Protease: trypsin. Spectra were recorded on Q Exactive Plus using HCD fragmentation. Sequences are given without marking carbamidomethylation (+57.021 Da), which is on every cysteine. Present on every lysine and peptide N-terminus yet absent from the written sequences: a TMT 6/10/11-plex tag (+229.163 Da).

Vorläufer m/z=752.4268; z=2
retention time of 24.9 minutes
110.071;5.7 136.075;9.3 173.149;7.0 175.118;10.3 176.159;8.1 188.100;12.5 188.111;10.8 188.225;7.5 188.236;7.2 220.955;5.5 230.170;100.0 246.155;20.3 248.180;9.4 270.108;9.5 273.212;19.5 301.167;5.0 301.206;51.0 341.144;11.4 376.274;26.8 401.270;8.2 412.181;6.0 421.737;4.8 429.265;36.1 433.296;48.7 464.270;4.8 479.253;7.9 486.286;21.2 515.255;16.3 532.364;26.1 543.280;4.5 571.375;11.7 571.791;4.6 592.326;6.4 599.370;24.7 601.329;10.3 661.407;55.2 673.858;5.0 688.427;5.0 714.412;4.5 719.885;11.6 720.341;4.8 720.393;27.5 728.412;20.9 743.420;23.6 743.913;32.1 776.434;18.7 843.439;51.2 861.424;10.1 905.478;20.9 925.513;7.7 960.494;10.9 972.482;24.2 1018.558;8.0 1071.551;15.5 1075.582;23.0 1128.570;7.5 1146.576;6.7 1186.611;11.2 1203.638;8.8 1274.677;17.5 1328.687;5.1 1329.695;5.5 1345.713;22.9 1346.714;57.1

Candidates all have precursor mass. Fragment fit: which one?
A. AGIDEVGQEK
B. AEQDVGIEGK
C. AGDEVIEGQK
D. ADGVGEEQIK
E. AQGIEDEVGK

It is E, AQGIEDEVGK. The number of matched b and y ions is 4 for A, 6 for B, 4 for C, 4 for D and 18 for E.

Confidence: 99%
Fragment matches: 230.17 (whole tag), 661.41 (y4), 843.44 (b6), 301.21 (b1), 433.30 (y2), 429.27 (b2), 743.91 (precursor-NH3++), 376.27 (y1), 532.36 (y3), 599.37 (b4), 972.48 (b7), 743.42 (precursor-H2O++), 1075.58 (y8), 486.29 (b3), 728.41 (b5), 905.48 (y6), 273.21 (a1), 776.43 (y5), 1071.55 (b8), 571.38 (a4), 1186.61 (y9-NH3), 1203.64 (y9), 401.27 (a2), 1018.56 (y7), 1128.57 (b9)